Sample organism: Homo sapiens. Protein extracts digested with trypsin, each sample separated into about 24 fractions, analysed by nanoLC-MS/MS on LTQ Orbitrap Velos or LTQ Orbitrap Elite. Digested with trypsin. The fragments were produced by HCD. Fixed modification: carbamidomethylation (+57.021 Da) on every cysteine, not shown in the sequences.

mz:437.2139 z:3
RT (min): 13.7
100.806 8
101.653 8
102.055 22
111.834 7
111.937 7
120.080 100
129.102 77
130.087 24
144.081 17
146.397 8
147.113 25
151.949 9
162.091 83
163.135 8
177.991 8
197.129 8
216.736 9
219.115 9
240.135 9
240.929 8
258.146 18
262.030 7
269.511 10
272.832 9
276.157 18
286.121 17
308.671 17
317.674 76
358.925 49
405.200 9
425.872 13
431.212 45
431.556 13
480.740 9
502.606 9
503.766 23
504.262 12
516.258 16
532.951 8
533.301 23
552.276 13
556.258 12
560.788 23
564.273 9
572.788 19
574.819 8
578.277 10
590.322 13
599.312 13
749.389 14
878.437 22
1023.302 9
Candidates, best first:
1) [Acetyl]-FNKEDTKEEK (prob. 99%)
Modified residues: acetylation on the N-terminus | Chemical formula: C56H88N14O22 | Backbone bonds with an ion: 7 of 9 | From protein: Serpin B3 (SERPINB3, P29508) | Location: 190-199 | Protein's organism: Homo sapiens | Order not shown by the fragments: K3-D5
Annotation:
100.806 8 (?)
101.653 8 (?)
102.055 22 (imm(E))
111.834 7 (?)
111.937 7 (?)
120.080 100 (imm(F))
129.102 77 (y1-H2O)
130.087 24 (y1-NH3)
144.081 17 (?)
146.397 8 (?)
147.113 25 (y1)
151.949 9 (?)
162.091 83 (a1)
163.135 8 (?)
177.991 8 (?)
197.129 8 (?)
216.736 9 (?)
219.115 9 (?)
240.135 9 (?)
240.929 8 (?)
258.146 18 (y2-H2O)
262.030 7 (?)
269.511 10 (?)
272.832 9 (?)
276.157 18 (y2)
286.121 17 (b2-H2O)
308.671 17 (y5-H2O²⁺)
317.674 76 (y5²⁺)
358.925 49 (?)
405.200 9 (y3)
425.872 13 (?)
431.212 45 (precursor-H2O³⁺)
431.556 13 (?)
480.740 9 (?)
502.606 9 (?)
503.766 23 (y8²⁺)
504.262 12 (?)
516.258 16 (y4-NH3)
532.951 8 (?)
533.301 23 (y4)
552.276 13 (y9-NH3²⁺)
556.258 12 (?)
560.788 23 (y9²⁺)
564.273 9 (?)
572.788 19 (?)
574.819 8 (?)
578.277 10 (?)
590.322 13 (?)
599.312 13 (?)
749.389 14 (?)
878.437 22 (?)
1023.302 9 (?)